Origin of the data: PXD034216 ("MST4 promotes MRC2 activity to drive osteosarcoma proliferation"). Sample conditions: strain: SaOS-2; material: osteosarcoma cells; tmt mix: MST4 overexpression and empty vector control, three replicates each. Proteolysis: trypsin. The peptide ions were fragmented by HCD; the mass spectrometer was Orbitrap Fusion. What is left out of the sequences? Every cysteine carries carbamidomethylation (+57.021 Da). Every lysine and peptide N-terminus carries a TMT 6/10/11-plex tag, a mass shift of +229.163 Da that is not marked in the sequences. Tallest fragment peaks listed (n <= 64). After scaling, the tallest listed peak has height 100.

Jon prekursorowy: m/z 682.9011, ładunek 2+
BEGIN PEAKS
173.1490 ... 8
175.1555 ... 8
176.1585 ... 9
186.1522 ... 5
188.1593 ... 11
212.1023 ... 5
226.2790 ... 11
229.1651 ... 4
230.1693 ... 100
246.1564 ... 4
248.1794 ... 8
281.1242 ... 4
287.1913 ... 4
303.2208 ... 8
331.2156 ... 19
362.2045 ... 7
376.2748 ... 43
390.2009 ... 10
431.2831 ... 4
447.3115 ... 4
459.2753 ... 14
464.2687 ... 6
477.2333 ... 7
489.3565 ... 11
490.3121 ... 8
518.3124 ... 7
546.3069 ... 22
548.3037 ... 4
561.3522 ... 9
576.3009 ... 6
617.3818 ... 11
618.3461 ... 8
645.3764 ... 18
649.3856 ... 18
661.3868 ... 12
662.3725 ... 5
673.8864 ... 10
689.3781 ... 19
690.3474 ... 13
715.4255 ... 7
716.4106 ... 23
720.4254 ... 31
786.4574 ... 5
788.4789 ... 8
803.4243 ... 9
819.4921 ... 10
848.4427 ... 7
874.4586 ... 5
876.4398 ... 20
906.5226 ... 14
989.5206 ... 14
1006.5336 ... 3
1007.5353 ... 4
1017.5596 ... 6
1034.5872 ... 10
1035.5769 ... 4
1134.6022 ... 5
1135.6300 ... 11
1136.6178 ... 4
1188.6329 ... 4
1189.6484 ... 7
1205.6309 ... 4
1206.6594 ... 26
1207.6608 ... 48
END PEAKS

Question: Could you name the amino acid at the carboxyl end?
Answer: K, lysine.

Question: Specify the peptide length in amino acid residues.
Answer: The peptide has 8 residues.

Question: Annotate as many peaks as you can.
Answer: 230.17 is whole tag, 303.22 is a1, 331.22 is b1, 376.27 is y1, 431.28 is a2, 459.28 is b2, 489.36 is y2, 518.31 is a3, 546.31 is b3, 617.38 is a4, 645.38 is b4, 649.39 is y3, 673.89 is p-H2O^2, 716.41 is b5, 720.43 is y4, 819.49 is y5, 848.44 is a6, 876.44 is b6, 906.52 is y6, 989.52 is b7, 1017.56 is y7-NH3, 1034.59 is y7

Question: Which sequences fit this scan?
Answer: TQSVACIK (99%)

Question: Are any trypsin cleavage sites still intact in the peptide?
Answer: No missed cleavages.

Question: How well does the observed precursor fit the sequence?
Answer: The calculated m/z equals 682.9022; accordingly, the error equals -1.7 ppm.

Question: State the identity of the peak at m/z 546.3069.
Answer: m/z: 546.3069 | Ion: b3 | Description: the first 3 residues (TQS), charge 1+

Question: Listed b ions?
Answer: b1, b2, b3, b4, b5, b6 and b7.